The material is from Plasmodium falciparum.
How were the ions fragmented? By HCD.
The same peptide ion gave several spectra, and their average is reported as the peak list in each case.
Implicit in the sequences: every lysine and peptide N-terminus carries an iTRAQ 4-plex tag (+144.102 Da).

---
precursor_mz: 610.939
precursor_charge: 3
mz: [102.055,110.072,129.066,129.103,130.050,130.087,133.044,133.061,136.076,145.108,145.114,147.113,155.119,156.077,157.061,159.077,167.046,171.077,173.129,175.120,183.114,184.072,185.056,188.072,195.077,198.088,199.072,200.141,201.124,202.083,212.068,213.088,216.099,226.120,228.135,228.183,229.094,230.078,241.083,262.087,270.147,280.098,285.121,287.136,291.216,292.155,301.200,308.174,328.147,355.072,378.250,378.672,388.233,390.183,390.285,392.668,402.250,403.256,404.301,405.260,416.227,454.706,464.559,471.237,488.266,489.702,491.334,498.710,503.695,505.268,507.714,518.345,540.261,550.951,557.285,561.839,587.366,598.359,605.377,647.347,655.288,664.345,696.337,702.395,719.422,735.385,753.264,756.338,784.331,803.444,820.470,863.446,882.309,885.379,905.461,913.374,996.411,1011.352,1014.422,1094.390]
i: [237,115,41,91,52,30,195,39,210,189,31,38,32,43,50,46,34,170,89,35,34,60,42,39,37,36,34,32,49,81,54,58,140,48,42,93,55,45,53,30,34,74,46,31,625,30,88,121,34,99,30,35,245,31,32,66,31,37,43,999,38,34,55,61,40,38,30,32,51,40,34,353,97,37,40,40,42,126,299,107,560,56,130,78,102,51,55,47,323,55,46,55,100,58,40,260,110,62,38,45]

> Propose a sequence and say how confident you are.
YYS(ph)DEETNSLNK
ID confidence: 0.99

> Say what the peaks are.
102.055  immonium E
136.076  immonium Y
145.108  intact tag
173.129  internal SL-CO
183.114  internal SL-H2O
184.072  internal NS-H2O
198.088  internal TN-H2O
200.141  internal LN-CO
201.124  internal SL
202.083  internal NS
216.099  internal TN
228.135  internal LN
291.216  y1+
308.174  b1+
388.233  y2-NH3+
405.260  y2+
471.237  b2+
518.345  y3+
540.261  b3-H3PO4+
587.366  y4-H2O+
605.377  y4+
655.288  b4-H3PO4+
702.395  y5-NH3+
719.422  y5+
753.264  b4+
784.331  b5-H3PO4+
803.444  y6-NH3+
820.470  y6+
882.309  b5+
913.374  b6-H3PO4+
1011.352  b6+
1014.422  b7-H3PO4+
1094.390  b7-H2O+

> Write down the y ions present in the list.
y1, y2, y3, y4, y5 and y6.

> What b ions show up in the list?
b1, b2, b4, b5 and b6.

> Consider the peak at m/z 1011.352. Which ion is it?
What appears at m/z 1011.352 is b6+, namely the first 6 residues (YYSDEE), charge 1+.